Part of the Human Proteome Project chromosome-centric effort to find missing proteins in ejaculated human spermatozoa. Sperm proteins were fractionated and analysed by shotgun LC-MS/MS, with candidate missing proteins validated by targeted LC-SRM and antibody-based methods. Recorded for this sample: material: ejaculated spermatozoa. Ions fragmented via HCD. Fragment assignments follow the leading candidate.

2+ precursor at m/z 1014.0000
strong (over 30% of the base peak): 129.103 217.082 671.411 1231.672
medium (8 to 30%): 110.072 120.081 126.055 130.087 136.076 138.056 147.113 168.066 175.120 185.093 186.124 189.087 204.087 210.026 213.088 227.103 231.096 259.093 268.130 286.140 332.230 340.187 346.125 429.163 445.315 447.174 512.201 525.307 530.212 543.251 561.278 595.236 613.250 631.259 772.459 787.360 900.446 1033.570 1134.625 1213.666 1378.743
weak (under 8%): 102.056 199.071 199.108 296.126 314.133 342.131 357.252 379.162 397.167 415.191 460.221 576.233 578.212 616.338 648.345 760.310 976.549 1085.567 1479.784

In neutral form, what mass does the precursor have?
That works out to 2025.985 Da: (m/z − 1.00728) × 2.

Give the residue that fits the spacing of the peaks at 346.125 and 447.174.
The gap comes to 101.049. The residue that fits is threonine (T), residue mass 101.048.

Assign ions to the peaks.
immonium E = 102.056 | immonium F = 120.081 | y(1)-H2O = 129.103 | y(1)-NH3 = 130.087 | y(1) = 147.113 | internal GK = 186.124 | a(2) = 189.087 | b(2)-H2O = 199.071 | internal PT = 199.108 | internal ET-H2O = 213.088 | b(2) = 217.082 | internal PE = 227.103 | internal ET = 231.096 | internal EE = 259.093 | y(3) = 332.230 | internal PEI = 340.187 | b(3) = 346.125 | b(4)-H2O = 429.163 | y(4) = 445.315 | b(4) = 447.174 | internal PTGGF = 460.221 | internal PEIGK = 525.307 | b(5)-H2O = 530.212 | y(12)++ = 616.338 | b(6)-H2O = 631.259 | y(6) = 671.411 | y(7) = 772.459 | y(9) = 976.549 | y(10) = 1033.570 | y(11) = 1134.625 | y(12)-H2O = 1213.666 | y(12) = 1231.672 | y(13) = 1378.743 | y(14) = 1479.784

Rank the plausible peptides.
SEETTTFPTGGFTPEIGKK
P(correct): 0.99

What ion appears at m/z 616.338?
m/z 616.338: y(12)++, the last 12 residues (PTGGFTPEIGKK), charge 2+.